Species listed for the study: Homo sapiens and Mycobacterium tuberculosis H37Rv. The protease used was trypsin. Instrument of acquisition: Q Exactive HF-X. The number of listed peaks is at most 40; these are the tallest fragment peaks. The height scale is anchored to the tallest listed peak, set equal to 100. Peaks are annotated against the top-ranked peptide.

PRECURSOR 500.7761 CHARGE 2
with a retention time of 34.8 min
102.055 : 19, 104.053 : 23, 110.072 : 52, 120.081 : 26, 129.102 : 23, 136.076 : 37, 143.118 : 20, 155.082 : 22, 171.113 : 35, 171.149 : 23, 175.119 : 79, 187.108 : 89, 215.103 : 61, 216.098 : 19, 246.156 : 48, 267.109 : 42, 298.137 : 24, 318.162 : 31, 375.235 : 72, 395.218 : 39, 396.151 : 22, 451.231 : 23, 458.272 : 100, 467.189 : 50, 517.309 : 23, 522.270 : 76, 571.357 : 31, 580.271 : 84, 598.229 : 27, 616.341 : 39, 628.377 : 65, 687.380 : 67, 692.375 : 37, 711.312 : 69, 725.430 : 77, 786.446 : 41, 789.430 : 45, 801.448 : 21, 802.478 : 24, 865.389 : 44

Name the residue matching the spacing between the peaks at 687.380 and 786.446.
Spacing 99.066 -> valine (V), residue mass 99.068.

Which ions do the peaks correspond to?
175.12 -> y1+; 246.16 -> y2+; 616.34 -> y6+; 687.38 -> y7+; 786.45 -> y8+; 215.10 -> b2+; 187.11 -> a2+

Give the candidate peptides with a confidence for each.
* DVVAAAIDAR, probability 99%
Likely co-fragmented peptide: IAEHEMPGLM(ox)SLR, 3+, precursor 500.58. Ions: 375.24 -> y3+; 451.23 -> b4+; 522.27 -> y4+; 580.27 -> b5+; 692.38 -> y6+; 711.31 -> b6+; 789.43 -> y7+; 865.39 -> b8+